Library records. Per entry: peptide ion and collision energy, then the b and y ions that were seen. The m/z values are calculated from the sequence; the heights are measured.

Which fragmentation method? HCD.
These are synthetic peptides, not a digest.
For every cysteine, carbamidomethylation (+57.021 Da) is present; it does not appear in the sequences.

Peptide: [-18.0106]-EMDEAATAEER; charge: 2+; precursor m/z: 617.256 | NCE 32
175.119 <32.0%> (y1+)
243.080 <19.0%> (b2+)
304.162 <27.0%> (y2+)
358.107 <43.0%> (b3+)
433.204 <23.0%> (y3+)
487.149 <38.0%> (b4+)
504.241 <45.0%> (y4+)
558.186 <19.0%> (b5+)
605.289 <91.0%> (y5+)
629.224 <4.0%> (b6+)
676.326 <100.0%> (y6+)
747.363 <60.0%> (y7+)
876.406 <8.0%> (y8+)

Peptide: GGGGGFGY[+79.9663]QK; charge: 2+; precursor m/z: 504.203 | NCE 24
115.050 <7.0%> (b2+)
147.113 <7.0%> (y1+)
172.072 <12.0%> (b3+)
229.093 <17.0%> (b4+)
275.171 <8.0%> (y2+)
286.115 <17.0%> (b5+)
361.649 <14.0%> (y5++)
390.160 <12.0%> (y6++)
418.671 <17.0%> (y7++)
433.183 <15.0%> (b6+)
447.181 <43.0%> (y8++)
475.692 <19.0%> (y9++)
518.201 <10.0%> (y3+)
575.223 <100.0%> (y4+)
722.291 <38.0%> (y5+)
733.234 <5.0%> (b8+)
779.312 <38.0%> (y6+)
836.334 <21.0%> (y7+)
861.293 <2.0%> (b9+)
893.355 <10.0%> (y8+)

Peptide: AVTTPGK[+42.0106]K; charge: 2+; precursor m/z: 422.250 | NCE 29
147.113 <7.0%> (y1+)
171.113 <29.0%> (b2+)
236.150 <12.0%> (y4++)
272.160 <5.0%> (b3+)
286.674 <7.0%> (y5++)
317.218 <9.0%> (y2+)
337.198 <2.0%> (y6++)
374.240 <12.0%> (y3+)
471.293 <100.0%> (y4+)
572.340 <23.0%> (y5+)
673.388 <47.0%> (y6+)

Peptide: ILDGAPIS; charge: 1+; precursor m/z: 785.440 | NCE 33
219.134 <5.0%> (y2+)
227.175 <3.0%> (b2+)
316.187 <100.0%> (y3+)
342.202 <3.0%> (b3+)
387.224 <4.0%> (y4+)
399.224 <2.0%> (b4+)
470.261 <10.0%> (b5+)
567.314 <6.0%> (b6+)
680.398 <2.0%> (b7+)

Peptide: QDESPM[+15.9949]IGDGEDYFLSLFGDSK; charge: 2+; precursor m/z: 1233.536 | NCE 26
234.145 <7.0%> (y2+)
244.093 <4.0%> (b2+)
373.135 <6.0%> (b3+)
406.193 <32.0%> (y4+)
460.167 <7.0%> (b4+)
553.262 <29.0%> (y5+)
666.346 <18.0%> (y6+)
704.256 <6.0%> (b6+)
753.378 <35.0%> (y7+)
817.340 <15.0%> (b7+)
866.462 <14.0%> (y8+)
989.388 <5.0%> (b9+)
1003.956 <100.0%> (y18++)
1013.530 <14.0%> (y9+)
1047.472 <8.0%> (y19++)
1176.594 <14.0%> (y10+)
1291.620 <14.0%> (y11+)
1477.685 <22.0%> (y13+)
1592.712 <6.0%> (y14+)
1649.733 <43.0%> (y15+)
1762.817 <8.0%> (y16+)

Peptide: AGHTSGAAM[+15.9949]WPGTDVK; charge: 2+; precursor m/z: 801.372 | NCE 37
147.113 <21.0%> (y1+)
246.181 <28.0%> (y2+)
266.125 <52.0%> (b3+)
361.208 <8.0%> (y3+)
367.172 <19.0%> (b4+)
454.204 <7.0%> (b5+)
462.256 <5.0%> (y4+)
511.226 <7.0%> (b6+)
519.277 <8.0%> (y5+)
582.263 <13.0%> (b7+)
616.330 <100.0%> (y6+)
653.300 <18.0%> (b8+)
737.343 <5.0%> (y14++)
800.336 <11.0%> (b9+)
802.409 <17.0%> (y7+)
949.445 <2.0%> (y8+)
986.415 <4.0%> (b10+)
1020.482 <3.0%> (y9+)
1091.519 <2.0%> (y10+)
1148.541 <3.0%> (y11+)
1235.573 <4.0%> (y12+)
1336.620 <2.0%> (y13+)

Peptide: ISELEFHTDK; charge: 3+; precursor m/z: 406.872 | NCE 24
147.113 <6.0%> (y1+)
201.123 <11.0%> (b2+)
250.627 <1.0%> (y4++)
262.140 <4.0%> (y2+)
324.161 <4.0%> (y5++)
330.166 <9.0%> (b3+)
363.187 <11.0%> (y3+)
388.682 <3.0%> (y6++)
445.224 <29.0%> (y7++)
500.246 <13.0%> (y4+)
509.746 <12.0%> (y8++)
553.262 <100.0%> (y9++)
647.315 <25.0%> (y5+)
776.357 <32.0%> (y6+)
889.441 <37.0%> (y7+)

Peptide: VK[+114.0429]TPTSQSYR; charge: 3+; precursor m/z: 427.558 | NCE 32
175.119 <26.0%> (y1+)
213.111 <1.0%> (y3++)
270.661 <4.0%> (b4++)
277.140 <1.0%> (y4++)
320.656 <1.0%> (y5++)
321.184 <2.0%> (b5++)
338.182 <21.0%> (y2+)
342.214 <20.0%> (b2+)
419.706 <4.0%> (y7++)
425.214 <100.0%> (y3+)
443.261 <48.0%> (b3+)
470.230 <2.0%> (y8++)
540.314 <3.0%> (b4+)
553.273 <53.0%> (y4+)
640.305 <75.0%> (y5+)
728.394 <2.0%> (b6+)
741.353 <12.0%> (y6+)
838.405 <8.0%> (y7+)
939.453 <2.0%> (y8+)